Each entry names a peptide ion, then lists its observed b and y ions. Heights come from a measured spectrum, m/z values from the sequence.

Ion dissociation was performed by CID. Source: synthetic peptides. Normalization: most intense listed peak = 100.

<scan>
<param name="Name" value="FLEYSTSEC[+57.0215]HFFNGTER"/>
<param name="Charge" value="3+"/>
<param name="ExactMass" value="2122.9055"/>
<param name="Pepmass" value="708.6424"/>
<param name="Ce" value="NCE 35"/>
<mass_to_charge>231.619 261.160 304.162 362.175 390.202 405.209 462.231 504.238 553.266 576.274 584.254 627.758 640.298 648.775 692.291 701.293 723.342 741.345 742.815 774.827 828.377 831.848 860.359 870.410 910.883 957.420 975.404 1007.469 1117.451 1167.500 1254.510 1296.543</mass_to_charge>
<h>1 68 1 6 45 1 7 11 27 20 28 4 16 28 64 3 15 5 100 6 4 4 5 14 1 5 2 2 1 2 1 1</h>
<ann>"y4^2" "b2" "y2" "y6^2" "b3" "y3" "y4" "y8^2" "b4" "y5" "y9^2" "b10^2" "b5" "y10^2" "y11^2" "b11^2" "y6" "b6" "y12^2" "b12^2" "b7" "b13^2" "b14^2" "y7" "b15^2" "b8" "b16^2" "y8" "b9" "y9" "b10" "y10"</ann>
</scan>

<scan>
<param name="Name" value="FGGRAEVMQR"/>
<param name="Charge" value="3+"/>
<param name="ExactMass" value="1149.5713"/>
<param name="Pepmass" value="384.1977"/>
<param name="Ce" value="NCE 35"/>
<mass_to_charge>152.092 175.119 205.097 209.614 217.613 245.132 262.119 267.147 303.178 309.653 359.188 367.187 418.220 424.708 434.218 473.748 488.737 489.257 502.259 533.286 618.299 662.329 717.368 733.366 848.408</mass_to_charge>
<h>1 1 3 1 1 1 1 2 4 2 3 1 1 1 8 32 1 1 100 3 2 1 1 1 1</h>
<ann>"y2^2" "y1" "b2" "b4^2" "y3^2" "b5^2" "b3" "y4^2" "y2" "b6^2" "b7^2" "y6^2" "b4" "b8^2" "y3" "y8^2" "b9^2" "b5" "y9^2" "y4" "b6" "y5" "b7" "y6" "b8"</ann>
</scan>

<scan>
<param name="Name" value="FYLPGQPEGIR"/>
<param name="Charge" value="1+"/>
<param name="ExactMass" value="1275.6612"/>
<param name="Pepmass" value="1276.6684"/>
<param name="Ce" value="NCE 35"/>
<mass_to_charge>424.223 474.267 521.276 571.320 578.297 699.378 706.356 756.400 803.409 853.453 932.451 966.537 989.473 1102.557 1129.600</mass_to_charge>
<h>4 4 2 40 2 9 16 9 2 100 9 37 9 21 17</h>
<ann>"b3" "y4" "b4" "y5" "b5" "y6" "b6" "y7" "b7" "y8" "b8" "y9" "b9" "b10" "y10"</ann>
</scan>

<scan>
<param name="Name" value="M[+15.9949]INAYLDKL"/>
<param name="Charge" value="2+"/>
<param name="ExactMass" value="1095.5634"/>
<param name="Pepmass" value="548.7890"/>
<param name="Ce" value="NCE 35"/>
<mass_to_charge>260.197 261.127 326.189 361.708 375.170 375.224 446.207 475.271 483.242 488.308 609.270 651.371 722.354 722.408 836.451 837.381 949.535 965.476</mass_to_charge>
<h>23 30 1 1 53 53 24 1 19 35 27 36 60 60 100 81 4 13</h>
<ann>"y2" "b2" "y5^2" "y6^2" "b3" "y3" "b4" "y8^2" "b8^2" "y4" "b5" "y5" "b6" "y6" "y7" "b7" "y8" "b8"</ann>
</scan>

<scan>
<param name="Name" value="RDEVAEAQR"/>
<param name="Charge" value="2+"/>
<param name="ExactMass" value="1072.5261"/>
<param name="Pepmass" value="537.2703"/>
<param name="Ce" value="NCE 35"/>
<mass_to_charge>175.119 252.132 272.135 286.145 303.178 337.185 350.667 374.215 386.185 401.178 450.215 459.220 500.246 503.257 571.283 574.294 673.363 700.326 771.363 802.405 899.422 917.432</mass_to_charge>
<h>32 2 22 7 4 1 2 100 8 26 2 6 13 5 20 13 45 95 21 38 45 26</h>
<ann>"y1" "y4^2" "b2" "b5^2" "y2" "y6^2" "b6^2" "y3" "b7^2" "b3" "b8^2" "y8^2" "b4" "y4" "b5" "y5" "y6" "b6" "b7" "y7" "b8" "y8"</ann>
</scan>

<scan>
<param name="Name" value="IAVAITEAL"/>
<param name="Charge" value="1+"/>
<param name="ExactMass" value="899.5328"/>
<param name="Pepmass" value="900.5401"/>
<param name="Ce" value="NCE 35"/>
<mass_to_charge>284.197 332.182 355.234 433.229 468.318 546.313 569.366 617.350 698.408 716.419 769.445 787.456</mass_to_charge>
<h>2 1 7 2 17 4 7 4 44 3 100 2</h>
<ann>"b3" "y3" "b4" "y4" "b5" "y5" "b6" "y6" "b7" "y7" "b8" "y8"</ann>
</scan>

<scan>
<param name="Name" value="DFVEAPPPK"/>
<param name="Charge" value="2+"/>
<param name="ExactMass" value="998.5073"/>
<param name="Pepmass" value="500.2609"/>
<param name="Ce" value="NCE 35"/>
<mass_to_charge>147.113 244.166 255.158 263.103 319.679 341.218 362.171 369.213 438.271 442.747 491.214 509.308 562.251 638.351 659.304 737.419 756.356 853.409 884.488</mass_to_charge>
<h>1 3 1 56 1 9 37 23 62 3 34 29 40 100 5 94 4 2 1</h>
<ann>"y1" "y2" "y5^2" "b2" "y6^2" "y3" "b3" "y7^2" "y4" "y8^2" "b4" "y5" "b5" "y6" "b6" "y7" "b7" "b8" "y8"</ann>
</scan>

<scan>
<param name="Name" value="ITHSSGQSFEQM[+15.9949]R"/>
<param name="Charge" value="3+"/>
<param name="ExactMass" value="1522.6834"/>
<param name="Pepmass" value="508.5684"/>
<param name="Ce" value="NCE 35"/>
<mass_to_charge>175.119 176.603 215.139 225.610 290.131 292.145 322.154 352.198 356.175 363.666 399.691 407.182 439.230 450.213 471.211 473.225 499.722 526.262 537.746 579.255 583.283 586.754 601.775 675.293 705.807 711.342 726.324 798.374 813.356 941.415 945.442 1074.485</mass_to_charge>
<h>5 1 1 2 5 1 11 2 12 42 15 40 1 60 3 43 29 1 33 100 4 1 10 10 2 29 33 21 23 1 3 2</h>
<ann>"y1" "b3^2" "b2" "y3^2" "y4^2" "b6^2" "y2" "b3" "b7^2" "y5^2" "b8^2" "y6^2" "b4" "y3" "y7^2" "b9^2" "y8^2" "b5" "b10^2" "y4" "b6" "y10^2" "b11^2" "b12^2" "y12^2" "b7" "y5" "b8" "y6" "y7" "b9" "b10"</ann>
</scan>